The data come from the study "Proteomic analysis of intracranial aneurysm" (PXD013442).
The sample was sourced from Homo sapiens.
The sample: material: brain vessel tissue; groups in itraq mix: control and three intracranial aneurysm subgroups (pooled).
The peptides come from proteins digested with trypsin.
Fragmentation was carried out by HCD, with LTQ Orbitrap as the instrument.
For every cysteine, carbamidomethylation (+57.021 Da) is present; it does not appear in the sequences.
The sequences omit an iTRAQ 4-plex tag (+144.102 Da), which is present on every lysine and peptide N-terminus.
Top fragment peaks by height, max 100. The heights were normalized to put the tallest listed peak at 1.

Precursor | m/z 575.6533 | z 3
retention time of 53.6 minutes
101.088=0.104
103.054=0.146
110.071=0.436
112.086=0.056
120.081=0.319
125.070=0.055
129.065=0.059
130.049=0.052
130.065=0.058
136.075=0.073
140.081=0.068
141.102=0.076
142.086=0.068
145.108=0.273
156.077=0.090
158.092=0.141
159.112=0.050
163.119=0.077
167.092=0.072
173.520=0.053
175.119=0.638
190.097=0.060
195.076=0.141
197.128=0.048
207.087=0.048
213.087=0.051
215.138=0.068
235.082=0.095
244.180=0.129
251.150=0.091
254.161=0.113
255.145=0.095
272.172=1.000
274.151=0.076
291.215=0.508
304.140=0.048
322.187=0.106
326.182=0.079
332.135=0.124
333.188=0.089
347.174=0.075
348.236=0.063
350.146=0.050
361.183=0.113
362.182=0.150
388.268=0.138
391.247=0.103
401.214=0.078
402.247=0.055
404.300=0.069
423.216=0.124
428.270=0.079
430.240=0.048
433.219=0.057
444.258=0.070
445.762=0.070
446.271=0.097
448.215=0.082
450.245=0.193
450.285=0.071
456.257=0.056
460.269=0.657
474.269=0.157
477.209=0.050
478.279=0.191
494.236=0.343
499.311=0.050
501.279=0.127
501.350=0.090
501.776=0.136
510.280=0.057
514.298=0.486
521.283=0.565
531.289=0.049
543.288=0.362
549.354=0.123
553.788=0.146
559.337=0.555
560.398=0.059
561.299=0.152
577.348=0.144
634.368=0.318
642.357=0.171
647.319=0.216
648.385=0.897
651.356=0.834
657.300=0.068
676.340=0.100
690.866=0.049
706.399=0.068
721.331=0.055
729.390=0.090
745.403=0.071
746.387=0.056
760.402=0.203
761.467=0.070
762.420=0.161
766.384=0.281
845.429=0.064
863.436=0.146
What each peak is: y1 175.119, y2 272.172, y3 401.214, y4 514.298, y5 651.356, y5 2+ 326.182, y6 766.384, y7 863.436, b1 244.180, b2 391.247, b3 478.279, b4 577.348, b5 648.385, b6 761.467, y1-NH3 158.092, y2-H2O 254.161, y2-NH3 255.145, y7-H2O 845.429, y7-H2O 2+ 423.216, b3-H2O 460.269, b4-H2O 559.337, a3 450.285, a4 549.354, internal IT-H2O 197.128, internal PD 213.087, internal IT 215.138, internal HL 251.150, internal PDH 350.146, immonium H 110.071, immonium R-NH3 112.086, immonium F 120.081, whole tag 145.108
Possible sequences:
#1 VFSVAITPDHLEPR	99%
PTMs: only the fixed ones
Elemental formula: C76[13C]3H125N20[15N]O22
Theoretical neutral mass: 1723.9379 Da
Precursor mass error: +0.1 ppm
Matched intensity: 52%
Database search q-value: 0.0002
Species: Homo sapiens
Neutral mass: 1723.938 Da